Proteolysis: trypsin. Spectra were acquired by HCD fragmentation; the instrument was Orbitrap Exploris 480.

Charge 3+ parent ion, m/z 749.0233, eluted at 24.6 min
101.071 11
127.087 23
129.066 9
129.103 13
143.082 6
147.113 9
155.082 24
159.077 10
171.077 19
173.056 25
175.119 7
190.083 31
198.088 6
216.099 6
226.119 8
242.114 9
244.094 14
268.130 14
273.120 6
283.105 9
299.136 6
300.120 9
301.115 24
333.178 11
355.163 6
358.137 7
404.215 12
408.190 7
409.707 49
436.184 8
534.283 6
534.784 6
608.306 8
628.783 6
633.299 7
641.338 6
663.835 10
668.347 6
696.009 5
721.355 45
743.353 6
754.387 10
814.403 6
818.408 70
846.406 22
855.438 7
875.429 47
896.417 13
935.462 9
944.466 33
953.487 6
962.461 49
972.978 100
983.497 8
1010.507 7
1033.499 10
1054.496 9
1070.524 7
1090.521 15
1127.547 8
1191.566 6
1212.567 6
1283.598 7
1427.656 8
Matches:
- GDQGPVGRTGETGASGPP[Oxidation]GFAGEK	90%
Modifications: oxidation on P18
Monoisotopic mass: 2244.0407 Da
Explained intensity: 80%
Residues the ladder does not order: G1-D2, P5-V6, G7-E11, G19-F20, G22-E23
Fragment ions: {"101.071": "Q immonium", "127.087": "internal GP-CO", "129.066": "internal GA", "129.103": "y1-H2O", "143.082": "internal P[Oxidation]G-CO", "147.113": "y1", "155.082": "internal GP", "159.077": "internal TG", "171.077": "internal P[Oxidation]G", "173.056": "b2", "198.088": "internal GAS-H2O", "216.099": "internal GAS", "242.114": "internal SGP", "244.094": "internal DQ", "268.130": "internal GPP[Oxidation]", "273.120": "a3", "283.105": "b3-H2O", "301.115": "b3", "333.178": "y3", "355.163": "internal SGPP[Oxidation]", "358.137": "b4", "404.215": "y4", "409.707": "y8^2", "608.306": "y6", "633.299": "b14-H2O^2", "721.355": "y7", "743.353": "parent-NH3^3", "818.408": "y8", "846.406": "y18^2", "875.429": "y9", "935.462": "y20-H2O^2", "944.466": "y20^2", "962.461": "y10", "972.978": "y21^2", "1033.499": "y11", "1054.496": "b11", "1090.521": "y12", "1191.566": "y13", "1212.567": "b13", "1283.598": "b14", "1427.656": "b16"}